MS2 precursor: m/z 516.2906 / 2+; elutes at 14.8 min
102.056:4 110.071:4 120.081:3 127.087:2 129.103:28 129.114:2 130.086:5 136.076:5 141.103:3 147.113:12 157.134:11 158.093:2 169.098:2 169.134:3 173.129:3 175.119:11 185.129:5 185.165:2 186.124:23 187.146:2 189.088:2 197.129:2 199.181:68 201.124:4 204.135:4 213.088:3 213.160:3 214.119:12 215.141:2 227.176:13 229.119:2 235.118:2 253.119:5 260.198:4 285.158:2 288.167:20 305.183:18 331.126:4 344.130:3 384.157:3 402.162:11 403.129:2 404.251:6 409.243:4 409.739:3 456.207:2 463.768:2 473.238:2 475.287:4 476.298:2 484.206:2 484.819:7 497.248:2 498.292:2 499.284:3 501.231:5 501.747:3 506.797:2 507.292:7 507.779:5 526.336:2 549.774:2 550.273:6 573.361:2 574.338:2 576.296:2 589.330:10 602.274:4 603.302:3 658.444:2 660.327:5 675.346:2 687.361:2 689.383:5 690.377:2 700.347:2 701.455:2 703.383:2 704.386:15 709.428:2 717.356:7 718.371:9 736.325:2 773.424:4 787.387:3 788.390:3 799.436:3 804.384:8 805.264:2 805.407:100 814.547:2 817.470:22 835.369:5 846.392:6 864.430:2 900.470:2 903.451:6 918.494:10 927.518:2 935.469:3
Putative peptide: LISENAVTGK
Assignment confidence: 50%
Alternatives: IISENAVTGK (confidence 50%)
Leucine and isoleucine cannot be told apart here.
Observed mass: 1030.567 Da
Peak labels for the leading candidate:
805.407 y8
199.181 a2
129.103 y1-18
186.124 y2-18
305.183 y3
227.176 b2
147.113 y1
402.162 internal SENA
589.330 y6
918.494 y9
718.371 y7
507.292 prec-18(2+)
404.251 y4
507.779 prec-17(2+)
130.086 y1-17
475.287 y5
102.056 imm. E
204.135 y2
201.124 internal IS
331.126 internal SEN
788.390 y8-17
787.387 y8-18
173.129 internal IS-28
900.470 y9-18
285.158 internal NAV

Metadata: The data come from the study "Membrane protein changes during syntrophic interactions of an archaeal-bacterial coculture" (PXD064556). Organisms in this study: Nitratidesulfovibrio vulgaris str. Hildenborough and Methanococcus maripaludis S2. Sample conditions: treatment: monoculture; material: whole cells; medium: CCMA medium, anaerobic, 37 °C; time: stationary phase. Proteins were cut into peptides with trypsin. Setup: Orbitrap Exploris 480, HCD.